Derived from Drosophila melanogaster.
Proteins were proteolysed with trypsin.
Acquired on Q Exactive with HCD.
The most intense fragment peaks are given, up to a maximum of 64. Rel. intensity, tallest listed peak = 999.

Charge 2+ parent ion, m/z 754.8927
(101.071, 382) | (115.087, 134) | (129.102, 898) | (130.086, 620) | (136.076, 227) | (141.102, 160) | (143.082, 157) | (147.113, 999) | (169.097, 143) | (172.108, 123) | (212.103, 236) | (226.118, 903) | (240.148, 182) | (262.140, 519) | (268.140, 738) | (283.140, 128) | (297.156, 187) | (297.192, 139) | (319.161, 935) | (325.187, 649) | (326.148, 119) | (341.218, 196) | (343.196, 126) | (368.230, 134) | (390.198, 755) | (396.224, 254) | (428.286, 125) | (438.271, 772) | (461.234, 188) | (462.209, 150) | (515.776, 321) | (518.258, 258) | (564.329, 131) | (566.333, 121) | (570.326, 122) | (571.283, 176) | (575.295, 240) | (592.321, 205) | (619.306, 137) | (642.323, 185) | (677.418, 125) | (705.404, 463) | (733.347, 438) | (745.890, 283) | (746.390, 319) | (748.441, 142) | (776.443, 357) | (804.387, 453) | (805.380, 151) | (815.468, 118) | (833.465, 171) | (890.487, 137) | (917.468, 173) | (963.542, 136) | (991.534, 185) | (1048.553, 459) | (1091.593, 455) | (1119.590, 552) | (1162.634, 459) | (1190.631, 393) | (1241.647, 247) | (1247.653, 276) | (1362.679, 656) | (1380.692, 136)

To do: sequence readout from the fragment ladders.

In neutral form, the 2+ precursor at m/z 754.8927 has a mass of 1507.771 Da.

y ions in order from the C-terminus, measured from water plus a proton (19.018):
y1 147.113: +128.095 = K
y2 262.140: +115.027 = D
y3 319.161: +57.021 = G
y4 390.198: +71.037 = A
y5 461.234: +71.036 = A
y6 518.258: +57.024 = G
y7 619.306: +101.048 = T
y? 733.347: +114.041 = perhaps N, or G + G
y? 804.387: +71.040 = A
y? 917.468: +113.081 = L/I
y? 1241.647: +324.179 = an unresolved gap
Intact peptide (MH+) less the final y ion: 267.13 = an unresolved gap

b fragments, read from the N-terminus, starting with one proton (1.007):
b? 268.140: +267.133 = an unresolved gap
b? 592.321: +324.181 = an unresolved gap
b? 705.404: +113.083 = L/I
b? 776.443: +71.039 = A
b? 833.465: +57.022 = G
b? 890.487: +57.022 = G
b? 991.534: +101.047 = T
b? 1048.553: +57.019 = G
b? 1119.590: +71.037 = A
b? 1190.631: +71.041 = A
b? 1247.653: +57.022 = G
b? 1362.679: +115.026 = D
Between the last b ion and the whole peptide (MH+ - H2O): 128.09 = K

What the steps support is (267.133 Da)(324.181 Da)LAGGTGAAGDK; they leave the rest open. I and L are not distinguished.

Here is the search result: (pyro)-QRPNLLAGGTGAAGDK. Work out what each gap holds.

267.133 = (pyro)-QR (calculated 267.133)
324.181 = PNL (calculated 324.180)
The whole peptide comes to 1507.774 Da, against 1507.771 measured.

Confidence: almost certain
Fragment annotation:
Q immonium: 101.071
int(AA-CO): 115.087
y1-H2O: 129.102
y1-NH3: 130.086
int(AA): 143.082
y1: 147.113
int(PN): 212.103
a2: 240.148
y2: 262.140
b2: 268.140
y3: 319.161
int(PNL): 325.187
int(NLL): 341.218
y4: 390.198
int(PNLL): 438.271
y5: 461.234
b4-NH3: 462.209
y12++: 515.776
y6: 518.258
a5: 564.329
int(PNLLAG): 566.333
b5-NH3: 575.295
b5: 592.321
y7: 619.306
b6: 705.404
y9: 733.347
precursor-H2O++: 745.890
precursor-H2O++ iso1: 746.390
a7: 748.441
b7: 776.443
y10: 804.387
b8: 833.465
b9: 890.487
y11: 917.468
a10: 963.542
b10: 991.534
b11: 1048.553
a12: 1091.593
b12: 1119.590
a13: 1162.634
b13: 1190.631
y14: 1241.647
b14: 1247.653
b15: 1362.679